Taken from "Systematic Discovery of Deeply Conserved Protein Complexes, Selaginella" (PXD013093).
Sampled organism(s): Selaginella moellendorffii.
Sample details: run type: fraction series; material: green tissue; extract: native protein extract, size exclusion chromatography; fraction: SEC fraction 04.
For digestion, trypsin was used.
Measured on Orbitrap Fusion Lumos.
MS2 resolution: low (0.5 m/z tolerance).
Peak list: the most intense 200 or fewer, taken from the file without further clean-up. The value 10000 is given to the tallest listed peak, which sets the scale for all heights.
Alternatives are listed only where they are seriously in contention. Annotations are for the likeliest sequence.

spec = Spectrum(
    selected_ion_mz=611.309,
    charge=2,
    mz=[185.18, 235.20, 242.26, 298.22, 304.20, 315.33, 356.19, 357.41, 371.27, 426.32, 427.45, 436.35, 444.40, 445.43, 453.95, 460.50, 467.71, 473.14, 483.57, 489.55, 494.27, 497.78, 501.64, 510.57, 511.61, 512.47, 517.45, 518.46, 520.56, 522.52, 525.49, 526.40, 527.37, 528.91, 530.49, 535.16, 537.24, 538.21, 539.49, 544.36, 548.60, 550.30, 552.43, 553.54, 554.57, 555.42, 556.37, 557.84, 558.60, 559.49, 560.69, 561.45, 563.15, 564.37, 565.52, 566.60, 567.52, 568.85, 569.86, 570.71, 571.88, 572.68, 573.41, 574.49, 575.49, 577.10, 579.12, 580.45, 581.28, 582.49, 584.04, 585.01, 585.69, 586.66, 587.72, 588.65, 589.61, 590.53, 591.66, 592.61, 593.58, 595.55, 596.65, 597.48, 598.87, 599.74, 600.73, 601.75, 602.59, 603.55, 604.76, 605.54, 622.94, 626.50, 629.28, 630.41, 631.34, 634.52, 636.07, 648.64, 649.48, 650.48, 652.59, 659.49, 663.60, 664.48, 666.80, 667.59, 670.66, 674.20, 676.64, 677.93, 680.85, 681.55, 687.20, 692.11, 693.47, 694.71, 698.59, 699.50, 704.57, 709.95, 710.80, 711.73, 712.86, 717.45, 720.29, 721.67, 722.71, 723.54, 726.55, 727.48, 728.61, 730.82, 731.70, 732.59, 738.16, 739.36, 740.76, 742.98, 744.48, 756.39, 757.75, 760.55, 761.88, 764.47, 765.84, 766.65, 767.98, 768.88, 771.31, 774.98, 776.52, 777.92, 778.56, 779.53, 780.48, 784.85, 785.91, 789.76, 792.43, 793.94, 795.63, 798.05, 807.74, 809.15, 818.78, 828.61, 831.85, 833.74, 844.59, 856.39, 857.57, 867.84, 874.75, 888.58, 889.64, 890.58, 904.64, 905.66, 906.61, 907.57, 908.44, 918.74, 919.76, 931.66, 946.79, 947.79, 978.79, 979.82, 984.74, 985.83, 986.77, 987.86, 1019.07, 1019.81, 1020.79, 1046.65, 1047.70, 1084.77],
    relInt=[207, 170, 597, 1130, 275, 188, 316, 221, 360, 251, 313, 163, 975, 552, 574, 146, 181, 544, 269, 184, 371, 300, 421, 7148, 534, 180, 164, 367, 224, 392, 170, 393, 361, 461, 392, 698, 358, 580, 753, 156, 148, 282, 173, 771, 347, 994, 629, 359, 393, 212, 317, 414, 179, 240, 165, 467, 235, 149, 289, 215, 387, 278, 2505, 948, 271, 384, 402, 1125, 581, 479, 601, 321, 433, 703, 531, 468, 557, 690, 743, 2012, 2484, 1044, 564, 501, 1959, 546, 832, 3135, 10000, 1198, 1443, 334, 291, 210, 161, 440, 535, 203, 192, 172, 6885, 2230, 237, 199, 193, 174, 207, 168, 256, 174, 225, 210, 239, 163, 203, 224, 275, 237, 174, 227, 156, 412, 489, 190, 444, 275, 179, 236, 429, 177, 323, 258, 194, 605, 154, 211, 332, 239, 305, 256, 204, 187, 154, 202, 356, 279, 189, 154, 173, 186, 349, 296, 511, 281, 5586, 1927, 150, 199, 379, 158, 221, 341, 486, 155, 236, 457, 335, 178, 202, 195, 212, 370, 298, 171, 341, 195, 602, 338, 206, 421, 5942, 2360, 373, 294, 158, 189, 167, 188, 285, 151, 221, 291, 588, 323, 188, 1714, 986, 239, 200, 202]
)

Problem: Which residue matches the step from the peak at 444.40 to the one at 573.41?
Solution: The gap amounts to 129.01; the matching residue is glutamate (E) at residue mass 129.04.

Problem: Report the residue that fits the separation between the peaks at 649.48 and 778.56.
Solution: The two peaks differ by 129.08; this matches glutamate (E), residue mass 129.04.

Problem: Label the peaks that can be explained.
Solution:
| m/z | ion |
|---|---|
| 298.22 | b3-H2O |
| 427.45 | b4-NH3 |
| 444.40 | b4 |
| 510.57 | y8++ |
| 555.42 | b5-H2O |
| 573.41 | b5 |
| 574.49 | b5 13C |
| 602.59 | prec-H2O++ |
| 649.48 | y5 |
| 650.48 | y5 13C |
| 760.55 | y6-H2O |
| 778.56 | y6 |
| 779.53 | y6 13C |
| 906.61 | y7 |
| 907.57 | y7 13C |
| 1019.81 | y8 |
| 1020.79 | y8 13C |

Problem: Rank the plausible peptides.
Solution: TTIQEPTFER
Posterior probability: 0.99

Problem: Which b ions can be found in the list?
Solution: b4 and b5.

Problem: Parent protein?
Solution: Aminopeptidase (SELMODRAFT_267721, D8RSQ5), residues 254 to 263 (not unique: other genes encoding it, 1).

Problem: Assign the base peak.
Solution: You are looking at prec-H2O++ at m/z 602.59, which corresponds to the whole peptide after loss of water.

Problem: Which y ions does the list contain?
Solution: y5, y6, y7 and y8.